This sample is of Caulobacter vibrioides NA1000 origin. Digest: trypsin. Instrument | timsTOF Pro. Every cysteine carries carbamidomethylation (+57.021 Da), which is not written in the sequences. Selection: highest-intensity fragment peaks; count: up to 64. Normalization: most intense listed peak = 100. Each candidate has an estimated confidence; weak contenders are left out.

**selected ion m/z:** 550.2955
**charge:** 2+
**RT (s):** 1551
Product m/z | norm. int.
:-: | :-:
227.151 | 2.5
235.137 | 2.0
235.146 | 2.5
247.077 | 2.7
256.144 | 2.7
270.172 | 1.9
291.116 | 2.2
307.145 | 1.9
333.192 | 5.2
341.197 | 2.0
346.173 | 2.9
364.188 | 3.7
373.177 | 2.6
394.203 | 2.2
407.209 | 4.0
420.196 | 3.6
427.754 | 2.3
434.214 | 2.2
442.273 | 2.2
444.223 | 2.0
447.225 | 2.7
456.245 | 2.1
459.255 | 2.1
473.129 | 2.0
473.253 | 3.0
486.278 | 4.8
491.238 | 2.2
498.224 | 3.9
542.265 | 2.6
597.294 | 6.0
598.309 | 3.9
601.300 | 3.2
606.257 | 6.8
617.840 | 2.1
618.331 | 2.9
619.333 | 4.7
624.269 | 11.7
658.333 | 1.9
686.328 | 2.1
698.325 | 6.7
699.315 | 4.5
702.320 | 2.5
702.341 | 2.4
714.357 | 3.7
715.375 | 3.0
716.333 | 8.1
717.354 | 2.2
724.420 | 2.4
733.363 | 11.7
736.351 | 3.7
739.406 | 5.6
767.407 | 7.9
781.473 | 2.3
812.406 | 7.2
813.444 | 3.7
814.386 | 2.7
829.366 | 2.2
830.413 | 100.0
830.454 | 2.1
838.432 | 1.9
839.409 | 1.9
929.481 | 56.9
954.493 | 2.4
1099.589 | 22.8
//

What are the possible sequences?
GIVPDREWK
P(correct): 0.99

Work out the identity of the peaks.
y(2) = 333.192, y(3)-H2O = 444.223, y(4) = 618.331, y(5)-NH3 = 716.333, y(5) = 733.363, a(7) = 739.406, b(7) = 767.407, y(6)-H2O = 812.406, y(6) = 830.413, y(7) = 929.481, p = 1099.589

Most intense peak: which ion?
The ion observed at m/z 830.413 is y(6). It represents the last 6 residues (PDREWK), charge 1+.

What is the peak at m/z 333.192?
m/z: 333.192 | Ion: y(2) | Description: the last 2 residues (WK), charge 1+

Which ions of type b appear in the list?
b7.

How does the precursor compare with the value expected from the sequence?
Expected m/z 550.2984; deviation -5.2 ppm.